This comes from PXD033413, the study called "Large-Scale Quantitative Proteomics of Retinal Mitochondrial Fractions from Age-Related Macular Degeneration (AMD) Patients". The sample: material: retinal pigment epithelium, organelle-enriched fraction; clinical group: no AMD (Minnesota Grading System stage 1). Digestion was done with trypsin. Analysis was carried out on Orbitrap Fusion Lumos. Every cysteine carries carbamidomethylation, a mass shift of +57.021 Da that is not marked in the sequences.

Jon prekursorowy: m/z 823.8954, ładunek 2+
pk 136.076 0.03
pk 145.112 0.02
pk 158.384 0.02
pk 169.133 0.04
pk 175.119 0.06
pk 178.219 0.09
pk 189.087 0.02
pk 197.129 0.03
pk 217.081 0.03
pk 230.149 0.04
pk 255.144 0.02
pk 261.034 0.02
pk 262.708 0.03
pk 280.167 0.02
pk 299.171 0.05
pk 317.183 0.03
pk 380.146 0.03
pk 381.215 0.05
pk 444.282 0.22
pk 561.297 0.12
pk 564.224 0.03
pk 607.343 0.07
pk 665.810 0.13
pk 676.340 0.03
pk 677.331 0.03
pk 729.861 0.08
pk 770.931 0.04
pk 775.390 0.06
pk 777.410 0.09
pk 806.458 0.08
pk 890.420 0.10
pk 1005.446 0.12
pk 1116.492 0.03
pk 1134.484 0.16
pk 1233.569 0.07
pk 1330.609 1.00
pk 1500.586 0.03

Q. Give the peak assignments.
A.
* 175.119 = y1 +R
* 561.297 = y5
* 775.390 = y7 +VD
* 890.420 = y8 +D
* 1005.446 = y9 +D
* 1134.484 = y10 +E
* 1233.569 = y11 +V
* 1330.609 = y12 +P
* 665.810 = y12++
* 729.861 = y13++ +K
* 189.087 = b2 +ST
* 317.183 = b3 +K
* 1116.492 = y10-H2O
* 299.171 = b3-H2O
* 169.133 = internal PV-CO
* 197.129 = internal PV
* 217.081 = internal SE
* 230.149 = internal TK

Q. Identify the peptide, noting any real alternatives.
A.
1. STKPVEDDVDVASER, 0.99

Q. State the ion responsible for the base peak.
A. The signal at m/z 1330.609 corresponds to y12, namely the last 12 residues (PVEDDVDVASER), charge 1+.

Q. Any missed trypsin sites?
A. No.

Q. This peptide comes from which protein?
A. ATP-binding cassette sub-family A member 2 (ABCA2, Q9BZC7), residues 2023 to 2037.